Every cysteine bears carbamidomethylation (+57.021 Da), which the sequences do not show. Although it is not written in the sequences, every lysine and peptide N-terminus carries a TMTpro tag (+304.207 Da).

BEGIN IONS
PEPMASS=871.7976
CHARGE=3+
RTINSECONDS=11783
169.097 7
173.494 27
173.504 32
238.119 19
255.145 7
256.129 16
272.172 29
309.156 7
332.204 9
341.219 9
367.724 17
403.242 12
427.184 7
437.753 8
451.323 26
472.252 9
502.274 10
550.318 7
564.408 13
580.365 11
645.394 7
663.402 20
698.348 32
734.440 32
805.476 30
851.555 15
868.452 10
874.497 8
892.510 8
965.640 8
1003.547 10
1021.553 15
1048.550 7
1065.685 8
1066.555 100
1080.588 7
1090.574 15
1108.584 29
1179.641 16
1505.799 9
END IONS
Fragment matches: y2 +PR = 272.172, y4 +AE = 472.252, y6 +PE = 698.348, y8 +GI = 868.452, y10 +PT = 1066.555, y11 +L = 1179.641, y15 = 1505.799, b3 +ASS = 550.318, b4 +L = 663.402, b5 +A = 734.440, b6 +A = 805.476, b7 +S = 892.510, b8 +E = 1021.553, b9 +S = 1108.584, y2-NH3 = 255.145, y10-H2O = 1048.550, b4-H2O = 645.394, b7-H2O = 874.497, b8-H2O = 1003.547, b9-H2O = 1090.574, a9 = 1080.588, internal-PA = 169.097, internal-SPA-H2O = 238.119, internal-SPA = 256.129, internal-PEAE = 427.184
Peptide candidates:
  ASSLAASESPASALPTGIPEAEPR (high, 99%)
Modifications: only the fixed ones
Formula: C106[13C]7H186N28[15N]2O40
Backbone bonds with an ion: 13 of 23
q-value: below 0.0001
Protein match: NHS-like protein 3 (Nhsl3, A2A7S8)
Location: 859-882
Neutral mass: 2612.371 Da

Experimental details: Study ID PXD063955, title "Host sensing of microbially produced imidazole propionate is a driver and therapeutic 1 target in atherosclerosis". Sample from Mus musculus. The proteins were cleaved with trypsin. Spectra were acquired by HCD fragmentation; the instrument was Orbitrap Fusion.